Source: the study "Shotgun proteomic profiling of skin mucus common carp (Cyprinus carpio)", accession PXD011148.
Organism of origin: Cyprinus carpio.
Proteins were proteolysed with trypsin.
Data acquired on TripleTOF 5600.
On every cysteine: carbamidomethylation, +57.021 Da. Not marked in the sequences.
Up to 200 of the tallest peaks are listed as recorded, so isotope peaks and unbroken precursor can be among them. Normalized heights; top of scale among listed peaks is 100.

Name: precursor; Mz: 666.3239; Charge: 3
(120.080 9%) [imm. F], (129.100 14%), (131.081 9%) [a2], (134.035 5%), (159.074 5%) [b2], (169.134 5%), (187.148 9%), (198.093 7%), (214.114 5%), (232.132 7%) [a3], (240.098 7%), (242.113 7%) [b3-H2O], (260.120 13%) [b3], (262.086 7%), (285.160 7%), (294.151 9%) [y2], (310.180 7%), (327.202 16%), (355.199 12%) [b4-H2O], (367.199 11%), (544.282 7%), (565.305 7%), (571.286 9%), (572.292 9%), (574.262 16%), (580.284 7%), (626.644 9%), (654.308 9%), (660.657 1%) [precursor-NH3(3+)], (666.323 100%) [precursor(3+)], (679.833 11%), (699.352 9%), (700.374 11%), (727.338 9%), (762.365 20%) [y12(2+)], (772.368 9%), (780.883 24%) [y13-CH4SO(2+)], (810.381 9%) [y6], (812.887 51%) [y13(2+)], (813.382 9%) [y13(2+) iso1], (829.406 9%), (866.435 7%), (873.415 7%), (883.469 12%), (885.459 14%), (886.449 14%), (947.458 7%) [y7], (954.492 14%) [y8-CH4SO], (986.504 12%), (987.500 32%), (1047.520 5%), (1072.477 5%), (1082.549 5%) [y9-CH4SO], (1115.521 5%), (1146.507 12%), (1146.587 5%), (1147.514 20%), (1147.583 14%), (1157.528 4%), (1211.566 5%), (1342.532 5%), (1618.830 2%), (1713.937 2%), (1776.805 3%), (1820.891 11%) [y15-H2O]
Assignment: TGTITTFEQAHNM(+15.99)RVM(+15.99)K [highly likely]
Modifications: oxidation on M13 and oxidation on M16
Elemental formula: C83H137N25O28S2
Precursor mass error: -0.4 ppm
Matched intensity: 44%
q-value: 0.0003